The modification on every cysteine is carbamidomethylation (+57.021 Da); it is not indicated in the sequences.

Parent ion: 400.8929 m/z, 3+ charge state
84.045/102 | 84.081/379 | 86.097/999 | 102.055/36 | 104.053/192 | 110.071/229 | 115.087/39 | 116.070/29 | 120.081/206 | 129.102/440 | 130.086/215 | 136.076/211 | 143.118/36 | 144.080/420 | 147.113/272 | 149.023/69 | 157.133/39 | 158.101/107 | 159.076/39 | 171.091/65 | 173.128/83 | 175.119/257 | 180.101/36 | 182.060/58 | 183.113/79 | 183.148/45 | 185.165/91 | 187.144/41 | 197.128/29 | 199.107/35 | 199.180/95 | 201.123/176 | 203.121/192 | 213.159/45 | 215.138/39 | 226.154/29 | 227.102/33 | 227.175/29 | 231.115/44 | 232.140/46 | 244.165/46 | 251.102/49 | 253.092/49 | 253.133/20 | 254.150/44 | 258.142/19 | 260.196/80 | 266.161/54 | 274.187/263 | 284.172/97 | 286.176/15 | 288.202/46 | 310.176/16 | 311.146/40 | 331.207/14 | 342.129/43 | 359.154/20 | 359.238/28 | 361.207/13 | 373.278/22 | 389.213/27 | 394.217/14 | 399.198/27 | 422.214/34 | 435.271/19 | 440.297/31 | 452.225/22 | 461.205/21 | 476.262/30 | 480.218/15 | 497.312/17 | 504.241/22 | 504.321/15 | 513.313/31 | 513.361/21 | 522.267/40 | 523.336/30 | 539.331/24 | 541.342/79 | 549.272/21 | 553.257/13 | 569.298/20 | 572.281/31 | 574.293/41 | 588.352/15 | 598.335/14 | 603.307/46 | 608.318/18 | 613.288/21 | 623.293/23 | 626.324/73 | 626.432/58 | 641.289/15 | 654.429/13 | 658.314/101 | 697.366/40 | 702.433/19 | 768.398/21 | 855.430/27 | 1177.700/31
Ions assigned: 84.045 (imm. E-H2O), 84.081 (imm. K-NH3), 86.097 (imm. L/I), 102.055 (imm. E), 104.053 (imm. M), 129.102 (y1-H2O), 130.086 (y1-NH3), 147.113 (y1), 187.144 (y3(2+)), 260.196 (y2), 342.129 (internal PED), 373.278 (y3), 504.321 (y4), 569.298 (b5)
Proposed sequence: VKPEDQMLLK
ID confidence: fairly confident
PTMs: none; Chemical formula: C53H93N13O16S; Calculated mass: 1199.6584 Da; Intensity explained: 37%; Neutral mass: 1199.657 Da
Likely also present: MVLSAAGGIDHK (3+), giving 231.115 (b2), 284.172 (y2), 399.198 (y3), 626.324 (y6), 697.366 (y7), 768.398 (y8), 855.430 (y9)

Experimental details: Sample source (organism): Schistosoma mansoni. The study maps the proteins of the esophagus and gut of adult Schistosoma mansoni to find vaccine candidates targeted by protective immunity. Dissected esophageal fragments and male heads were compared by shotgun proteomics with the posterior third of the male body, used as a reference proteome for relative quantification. Sample conditions: material: male head; time: adult, 45 days after mouse infection; sex: male. The protease here was trypsin.